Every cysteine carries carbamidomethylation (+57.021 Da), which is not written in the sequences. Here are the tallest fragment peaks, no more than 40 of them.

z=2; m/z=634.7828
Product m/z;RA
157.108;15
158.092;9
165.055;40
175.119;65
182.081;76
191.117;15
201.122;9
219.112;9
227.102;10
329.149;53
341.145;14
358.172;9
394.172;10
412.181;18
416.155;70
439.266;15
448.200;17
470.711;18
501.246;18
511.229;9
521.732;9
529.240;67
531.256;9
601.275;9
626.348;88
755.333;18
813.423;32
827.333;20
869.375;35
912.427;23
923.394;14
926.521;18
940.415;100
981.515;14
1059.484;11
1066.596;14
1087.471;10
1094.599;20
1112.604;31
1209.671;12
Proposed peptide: YDHLPENAFY (high, 99%)
Modified residues: none
Chemical formula: C60H77N13O18
Precursor mass error: +0.1 ppm
Share of listed intensity explained: 52%
Cleavages seen: 6 of 9
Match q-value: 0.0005
Taxon: Aquifex aeolicus
Termini: one end was not made by the enzyme
Residues the ladder does not order: Y1-H3, P5-E6
Marked peaks: 182.081 (y1), 191.117 (int(AF-CO)), 219.112 (int(AF)), 227.102 (int(PE)), 329.149 (y2), 341.145 (int(PEN)), 412.181 (int(PENA)), 416.155 (b3), 470.711 (b8++), 501.246 (a4), 511.229 (b4-H2O), 529.240 (b4), 755.333 (b6), 869.375 (b7), 923.394 (b8-NH3), 940.415 (b8)

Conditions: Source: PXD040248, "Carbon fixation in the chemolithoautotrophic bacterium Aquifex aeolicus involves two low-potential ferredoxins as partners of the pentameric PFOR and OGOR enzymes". Organism(s): Aquifex aeolicus. The peptides result from digestion with trypsin. Mass spectrometer: Q Exactive. Fragmentation method: HCD.